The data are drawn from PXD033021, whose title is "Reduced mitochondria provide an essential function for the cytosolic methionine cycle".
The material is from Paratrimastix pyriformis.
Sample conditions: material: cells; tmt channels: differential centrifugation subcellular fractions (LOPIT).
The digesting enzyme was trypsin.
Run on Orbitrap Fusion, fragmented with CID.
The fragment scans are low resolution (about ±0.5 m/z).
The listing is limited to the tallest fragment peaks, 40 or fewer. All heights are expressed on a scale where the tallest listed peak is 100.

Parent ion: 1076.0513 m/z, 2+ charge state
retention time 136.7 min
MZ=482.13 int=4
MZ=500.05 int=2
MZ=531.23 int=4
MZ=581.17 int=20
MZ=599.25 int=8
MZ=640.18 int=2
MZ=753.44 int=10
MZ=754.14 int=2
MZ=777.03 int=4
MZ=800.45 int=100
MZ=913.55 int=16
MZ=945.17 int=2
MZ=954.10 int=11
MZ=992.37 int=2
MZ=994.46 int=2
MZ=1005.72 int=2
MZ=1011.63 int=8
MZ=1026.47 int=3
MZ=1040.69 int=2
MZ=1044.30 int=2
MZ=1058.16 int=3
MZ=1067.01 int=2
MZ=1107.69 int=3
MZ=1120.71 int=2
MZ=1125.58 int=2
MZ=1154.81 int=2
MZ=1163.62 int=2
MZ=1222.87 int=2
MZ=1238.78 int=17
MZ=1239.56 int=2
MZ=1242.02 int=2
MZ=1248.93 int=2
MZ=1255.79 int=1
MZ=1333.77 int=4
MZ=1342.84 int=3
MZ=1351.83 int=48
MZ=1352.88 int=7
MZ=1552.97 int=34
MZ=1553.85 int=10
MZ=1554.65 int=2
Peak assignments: y4 = 531.23; y7 +PGD = 800.45; y8 +L = 913.55; y9 +L = 1026.47; y10 +Q = 1154.81; y12 +ST = 1342.84; y14 +PL = 1552.97; y14(2+) = 777.03; y18(2+) = 954.10; y19(2+) +D = 1011.63; b6 = 599.25; b11 = 1125.58; b12 +L = 1238.78; b13 +L = 1351.83; b5-H2O = 482.13; b6-H2O = 581.17; b11-H2O = 1107.69; b13-H2O = 1333.77; precursor-H2O(2+) = 1067.01; b13 iso1 = 1352.88; y14 iso1 = 1553.85
Proposed sequence: (ac)-SDPGTVPLSTQLLPGDQEVR
Reliability: 99%
Mods: acetylation on the N-terminus; Theoretical neutral mass: 2150.0855 Da; Precursor error: +1.2 ppm; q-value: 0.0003; Neutral mass: 2150.088 Da; Order not fixed by the main ion series: P3-V6, P7-L8, S9-T10, P14-D16, Q17-R20